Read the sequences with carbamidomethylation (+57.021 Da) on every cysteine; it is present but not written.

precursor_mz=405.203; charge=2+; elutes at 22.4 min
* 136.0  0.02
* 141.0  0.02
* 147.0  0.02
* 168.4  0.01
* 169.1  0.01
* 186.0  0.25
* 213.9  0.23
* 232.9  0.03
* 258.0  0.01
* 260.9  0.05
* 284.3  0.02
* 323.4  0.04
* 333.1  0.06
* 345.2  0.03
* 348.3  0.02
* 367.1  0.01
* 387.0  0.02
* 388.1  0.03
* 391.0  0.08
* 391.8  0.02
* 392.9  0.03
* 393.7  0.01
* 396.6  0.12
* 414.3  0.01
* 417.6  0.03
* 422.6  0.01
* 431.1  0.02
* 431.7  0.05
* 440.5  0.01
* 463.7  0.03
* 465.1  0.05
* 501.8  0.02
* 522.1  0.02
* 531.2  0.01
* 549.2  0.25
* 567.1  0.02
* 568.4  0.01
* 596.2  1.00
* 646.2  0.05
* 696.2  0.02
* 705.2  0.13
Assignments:
| m/z | ion |
|---|---|
| 147.0 | y(1) |
| 465.1 | y(4) |
| 596.2 | y(5) |
| 348.3 | y(6)²⁺ |
| 213.9 | b(2) |
| 345.2 | b(3) |
| 333.1 | y(3)-H2O |
| 646.2 | b(6)-NH3 |
| 186.0 | a(2) or y(2)-H2O |
Peptide candidates:
#1 NVMNFGK: 90%
Calculated monoisotopic mass: 808.3902 Da
Backbone bonds with an ion: 4 of 6
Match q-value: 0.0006
Protein match: ATP-dependent zinc metalloprotease FtsH (ftsH, A0A2T5IPB1)
Protein's organism: Trichococcus patagoniensis
Precursor neutral mass: 808.391 Da
Residues whose order the peaks leave open: N4-G6

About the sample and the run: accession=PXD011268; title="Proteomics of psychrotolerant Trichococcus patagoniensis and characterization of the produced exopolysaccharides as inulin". Taxon: Trichococcus patagoniensis. Sample conditions: strain: DSM 18806T; material: cells; treatment: growth at 30 °C; extract: French press lysate, in-gel tryptic digest; fraction: gel slice a. Proteins were subjected to digestion with trypsin. Instrument: LTQ Orbitrap (fragmentation by CID). The fragment scans are low resolution (about ±0.5 m/z).